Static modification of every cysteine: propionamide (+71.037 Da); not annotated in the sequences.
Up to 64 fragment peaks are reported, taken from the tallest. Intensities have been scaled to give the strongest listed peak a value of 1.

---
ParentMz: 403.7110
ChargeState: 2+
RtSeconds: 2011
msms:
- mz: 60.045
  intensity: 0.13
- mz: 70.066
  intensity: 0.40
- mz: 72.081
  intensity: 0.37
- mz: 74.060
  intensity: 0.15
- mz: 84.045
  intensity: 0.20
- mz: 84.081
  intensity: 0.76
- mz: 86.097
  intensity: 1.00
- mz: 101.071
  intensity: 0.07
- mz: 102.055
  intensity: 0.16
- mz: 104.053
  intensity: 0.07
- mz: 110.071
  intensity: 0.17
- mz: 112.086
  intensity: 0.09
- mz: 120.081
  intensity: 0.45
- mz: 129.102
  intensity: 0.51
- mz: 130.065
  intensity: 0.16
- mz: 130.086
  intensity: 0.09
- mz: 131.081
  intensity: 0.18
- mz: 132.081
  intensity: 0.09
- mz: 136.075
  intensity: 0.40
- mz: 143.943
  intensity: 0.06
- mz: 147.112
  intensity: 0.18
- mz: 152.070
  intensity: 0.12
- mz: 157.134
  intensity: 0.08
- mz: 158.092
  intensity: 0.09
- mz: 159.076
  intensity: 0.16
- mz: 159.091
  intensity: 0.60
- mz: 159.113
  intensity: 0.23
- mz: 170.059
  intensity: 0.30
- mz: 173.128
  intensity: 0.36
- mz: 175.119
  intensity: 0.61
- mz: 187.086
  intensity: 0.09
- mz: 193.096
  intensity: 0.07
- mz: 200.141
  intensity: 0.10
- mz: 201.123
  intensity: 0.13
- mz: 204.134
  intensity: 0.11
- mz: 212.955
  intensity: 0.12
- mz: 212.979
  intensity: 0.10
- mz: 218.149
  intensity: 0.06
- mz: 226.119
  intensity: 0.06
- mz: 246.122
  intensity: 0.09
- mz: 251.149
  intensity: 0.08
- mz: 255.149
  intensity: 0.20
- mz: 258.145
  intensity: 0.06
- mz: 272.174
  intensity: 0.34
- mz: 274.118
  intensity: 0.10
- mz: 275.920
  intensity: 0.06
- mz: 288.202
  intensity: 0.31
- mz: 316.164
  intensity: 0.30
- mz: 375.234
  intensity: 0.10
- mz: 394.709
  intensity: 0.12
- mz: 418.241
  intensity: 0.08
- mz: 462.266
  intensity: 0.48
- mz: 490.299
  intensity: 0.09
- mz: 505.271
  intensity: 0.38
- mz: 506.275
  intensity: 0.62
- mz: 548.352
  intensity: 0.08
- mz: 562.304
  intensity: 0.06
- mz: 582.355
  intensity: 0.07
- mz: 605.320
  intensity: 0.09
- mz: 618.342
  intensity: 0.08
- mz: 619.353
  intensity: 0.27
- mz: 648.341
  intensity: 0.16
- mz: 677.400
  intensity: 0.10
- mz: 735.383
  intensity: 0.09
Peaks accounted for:
m/z 60.045: S immonium
m/z 86.097: L/I immonium
m/z 112.086: R-NH3 immonium
m/z 131.081: a2
m/z 158.092: y1-NH3
m/z 159.076: b2
m/z 159.091: W immonium
m/z 175.119: y1
m/z 288.202: y2
m/z 316.164: y5-NH3(2+)
m/z 375.234: y3
m/z 394.709: precursor-H2O(2+)
m/z 462.266: y4
m/z 648.341: y5
m/z 735.383: y6
Likeliest peptide: ASWSSLR
Assignment confidence: almost certain
Could also be: none found
Modified residues: none; Chemical formula: C35H55N11O11; Monoisotopic mass: 805.4083 Da; Organism: Bos taurus; Residues whose order the peaks leave open: none

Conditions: The sample originates from Bos taurus. Recorded for this sample: strain: German Holstein; material: kidney cortex and medulla; medium: total mixed ration, 15% crude protein. The protein sample was treated with trypsin for digestion. The experiment used Q Exactive HF as its mass spectrometer.